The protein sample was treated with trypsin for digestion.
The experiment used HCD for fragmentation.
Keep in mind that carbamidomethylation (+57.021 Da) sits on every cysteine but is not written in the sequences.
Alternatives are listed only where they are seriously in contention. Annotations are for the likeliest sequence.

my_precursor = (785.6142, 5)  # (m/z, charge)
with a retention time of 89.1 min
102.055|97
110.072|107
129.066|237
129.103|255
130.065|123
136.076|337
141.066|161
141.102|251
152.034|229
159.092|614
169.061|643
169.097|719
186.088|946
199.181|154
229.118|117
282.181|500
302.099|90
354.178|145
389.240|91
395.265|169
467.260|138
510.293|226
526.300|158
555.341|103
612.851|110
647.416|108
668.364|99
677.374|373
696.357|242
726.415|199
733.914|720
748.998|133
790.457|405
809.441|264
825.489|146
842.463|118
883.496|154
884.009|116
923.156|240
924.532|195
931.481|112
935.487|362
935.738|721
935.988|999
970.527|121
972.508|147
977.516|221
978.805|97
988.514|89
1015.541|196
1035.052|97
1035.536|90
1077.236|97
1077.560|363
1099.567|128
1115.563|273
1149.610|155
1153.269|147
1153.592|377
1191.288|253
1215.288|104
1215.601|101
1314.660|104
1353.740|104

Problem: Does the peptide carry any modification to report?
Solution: No, none.

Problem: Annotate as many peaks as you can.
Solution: 186.088 [b2] | 733.914 [y13 2+] | 169.097 [internal-PA] | 169.061 [b2-NH3] | 159.092 [imm. W] | 282.181 [internal-PAI] | 790.457 [y14 2+] | 677.374 [y12 2+] | 136.076 [imm. Y] | 1115.563 [y29 3+] | 129.103 [y1-H2O] | 141.102 [internal-PA-CO] | 923.156 [y24 3+] | 510.293 [internal-PAIID] | 977.516 [y25 3+] | 726.415 [y6] | 395.265 [internal-PAII] | 526.300 [y4] | 883.496 [y15 2+] | 1153.269 [y30 3+] | 825.489 [y7] | 354.178 [b4] | 467.260 [b5] | 1099.567 [y19 2+] | 970.527 [y17 2+] | 229.118 [internal-ID] | 612.851 [y11 2+] | 110.072 [imm. H] | 1353.740 [y12] | 555.341 [y10 2+] | 668.364 [y12-H2O 2+] | 1077.236 [y28 3+] | 102.055 [imm. E] | 1035.052 [y18 2+] | 389.240 [y3] | 302.099 [internal-DGE]

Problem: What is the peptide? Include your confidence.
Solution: GQPAIIDGELYNEVKVEESSWLIEDGKVVTVHLEK (99%)

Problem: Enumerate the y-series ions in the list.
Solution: y3, y4, y6, y7, y10, y11, y12, y13, y14, y15, y17, y18, y19, y24, y25, y28, y29 and y30.

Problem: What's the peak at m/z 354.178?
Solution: The identity of the m/z 354.178 peak is b4: the first 4 residues (GQPA), charge 1+.